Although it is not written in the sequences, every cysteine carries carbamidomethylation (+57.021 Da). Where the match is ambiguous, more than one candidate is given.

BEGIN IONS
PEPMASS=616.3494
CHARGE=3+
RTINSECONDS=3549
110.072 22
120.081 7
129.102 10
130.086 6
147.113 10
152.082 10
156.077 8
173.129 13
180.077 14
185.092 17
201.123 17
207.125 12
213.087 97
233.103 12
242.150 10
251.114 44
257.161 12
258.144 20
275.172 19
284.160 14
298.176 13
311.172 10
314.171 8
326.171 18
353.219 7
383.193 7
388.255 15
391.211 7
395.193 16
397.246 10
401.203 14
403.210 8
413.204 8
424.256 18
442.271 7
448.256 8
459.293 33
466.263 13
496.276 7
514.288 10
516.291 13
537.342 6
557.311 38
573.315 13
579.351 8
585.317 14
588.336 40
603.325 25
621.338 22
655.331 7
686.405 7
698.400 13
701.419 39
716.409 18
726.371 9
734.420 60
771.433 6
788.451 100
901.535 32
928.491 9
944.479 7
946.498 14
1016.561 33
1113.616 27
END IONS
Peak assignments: 147.113 (y1+ +K) | 275.172 (y2+ +Q) | 388.255 (y3+ +L) | 459.293 (y4+ +A) | 588.336 (y5+ +E) | 701.419 (y6+ +L) | 788.451 (y7+ +S) | 901.535 (y8+ +I) | 1016.561 (y9+ +D) | 1113.616 (y10+ +P) | 557.311 (y10++) | 180.077 (b1+ +[+42.0106]-H) | 251.114 (b2+ +A) | 621.338 (b6+) | 311.172 (b6++) | 734.420 (b7+ +L) | 946.498 (b9+ +PD) | 129.102 (y1-H2O+) | 130.086 (y1-NH3+) | 257.161 (y2-H2O+) | 258.144 (y2-NH3+) | 442.271 (y4-NH3+) | 233.103 (b2-H2O+) | 403.210 (b4-H2O+) | 516.291 (b5-H2O+) | 603.325 (b6-H2O+) | 716.409 (b7-H2O+) | 928.491 (b9-H2O+) | 152.082 (a1+) | 173.129 (internal LS-CO) | 185.092 (internal PD-CO) | 201.123 (internal LS) | 213.087 (internal PD) | 242.150 (internal LQ) | 298.176 (internal SLP) | 314.171 (internal LEA) | 326.171 (internal LPD) | 401.203 (internal SLEA) | 413.204 (internal SLPD) | 655.331 (internal PDISLE) | 110.072 (imm. H)
Candidate peptides: {"[+42.0106]-HAGLLSLPDISLEALQK": 0.99}
PTMs: acetylation on the N-terminus | Molecular formula: C83H139N21O26 | Monoisotopic mass: 1846.0200 Da | Precursor mass error: +3.4 ppm | Matched intensity: 81% | Protein match: Interferon-inducible GTPase 5 (IRGC, Q6NXR0) | Residues: 242-258 | Measured neutral mass: 1846.026 Da | Residues whose order the peaks leave open: G3-S6

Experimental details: Organism: Homo sapiens. The protease here was trypsin. Which fragmentation method? HCD.